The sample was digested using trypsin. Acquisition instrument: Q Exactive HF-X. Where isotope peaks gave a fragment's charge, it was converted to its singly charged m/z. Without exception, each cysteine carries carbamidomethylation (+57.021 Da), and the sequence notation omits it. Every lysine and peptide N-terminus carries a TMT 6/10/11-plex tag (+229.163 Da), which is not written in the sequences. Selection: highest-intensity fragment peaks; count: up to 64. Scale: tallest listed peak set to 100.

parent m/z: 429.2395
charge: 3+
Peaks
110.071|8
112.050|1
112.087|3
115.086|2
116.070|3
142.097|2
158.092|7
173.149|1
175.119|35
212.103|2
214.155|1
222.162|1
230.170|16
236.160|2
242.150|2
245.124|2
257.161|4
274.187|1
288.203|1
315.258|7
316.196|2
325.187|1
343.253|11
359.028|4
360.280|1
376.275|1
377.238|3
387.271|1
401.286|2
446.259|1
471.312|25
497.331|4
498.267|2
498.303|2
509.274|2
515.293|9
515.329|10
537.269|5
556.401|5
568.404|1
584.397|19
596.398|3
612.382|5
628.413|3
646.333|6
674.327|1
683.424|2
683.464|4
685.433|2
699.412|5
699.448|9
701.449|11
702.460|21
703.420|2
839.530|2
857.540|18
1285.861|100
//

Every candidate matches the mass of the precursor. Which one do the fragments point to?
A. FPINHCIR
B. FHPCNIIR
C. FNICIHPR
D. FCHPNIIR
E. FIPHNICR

It's D: FCHPNIIR. The counts of b and y ions that match are 3 for A, 5 for B, 2 for C, 8 for D and 2 for E.

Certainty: 99%
Peak identities: imm. H 110.071, imm. R-17 112.087, y1-17 158.092, y1 175.119, cleaved tag 230.170, y2 288.203, int PNI 325.187, b1 377.238, y3 401.286, y4-17 498.303, a2 509.274, y4 515.329, b2 537.269, y5 612.382, a3 646.333, b3 674.327